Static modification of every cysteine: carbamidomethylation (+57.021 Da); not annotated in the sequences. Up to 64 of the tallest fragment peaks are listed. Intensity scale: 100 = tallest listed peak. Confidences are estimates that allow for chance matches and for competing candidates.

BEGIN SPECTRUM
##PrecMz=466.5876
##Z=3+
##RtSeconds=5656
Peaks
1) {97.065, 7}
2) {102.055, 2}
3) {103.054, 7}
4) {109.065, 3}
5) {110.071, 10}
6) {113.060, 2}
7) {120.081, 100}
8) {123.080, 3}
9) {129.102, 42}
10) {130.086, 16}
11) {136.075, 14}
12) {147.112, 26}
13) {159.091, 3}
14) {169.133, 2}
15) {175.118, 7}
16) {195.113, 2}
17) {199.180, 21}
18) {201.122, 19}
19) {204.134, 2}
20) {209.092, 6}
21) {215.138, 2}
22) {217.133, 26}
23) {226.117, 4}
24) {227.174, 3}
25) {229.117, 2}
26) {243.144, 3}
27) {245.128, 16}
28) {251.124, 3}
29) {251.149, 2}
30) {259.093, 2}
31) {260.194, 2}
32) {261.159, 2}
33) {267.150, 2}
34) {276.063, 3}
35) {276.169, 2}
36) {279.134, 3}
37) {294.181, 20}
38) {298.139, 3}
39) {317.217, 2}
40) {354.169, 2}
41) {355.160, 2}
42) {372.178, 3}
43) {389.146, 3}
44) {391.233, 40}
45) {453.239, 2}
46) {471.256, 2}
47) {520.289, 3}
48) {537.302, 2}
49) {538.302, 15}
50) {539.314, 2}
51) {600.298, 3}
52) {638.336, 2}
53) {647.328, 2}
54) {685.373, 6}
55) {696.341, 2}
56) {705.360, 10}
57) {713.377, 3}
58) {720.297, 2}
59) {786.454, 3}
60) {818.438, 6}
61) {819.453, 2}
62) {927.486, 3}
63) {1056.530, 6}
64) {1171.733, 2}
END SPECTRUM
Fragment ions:
  147.11 y_1 +K
  294.18 y_2 +F
  391.23 y_3 +P
  538.30 y_4 +F
  685.37 y_5 +F
  927.49 y_7 +EL
  1056.53 y_8 +E
  471.26 b_4
  600.30 b_5 +E
  713.38 b_6 +L
  129.10 y_1-H2O
  130.09 y_1-NH3
  276.17 y_2-H2O
  520.29 y_4-H2O
  453.24 b_4-H2O
  217.13 int(FP-CO)
  243.14 int(NK)
  245.13 int(FP)
  259.09 int(EE)
  261.16 int(LF)
  372.18 int(EEL)
  102.06 E immonium
  120.08 F immonium
Suggested sequence: VNKEELFFPFK - 0.99
Precursor mass error: +1.3 ppm
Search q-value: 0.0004
Observed mass: 1396.741 Da
Residues the ladder does not order: V1-K3

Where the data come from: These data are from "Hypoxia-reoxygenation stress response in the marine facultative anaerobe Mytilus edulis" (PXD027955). The specimen is from Mytilus edulis. The sample: material: digestive gland mitochondria; extract: phosphoprotein enrichment; treatment: normoxic control. Digestion was done with trypsin. The peptides were measured on Q Exactive.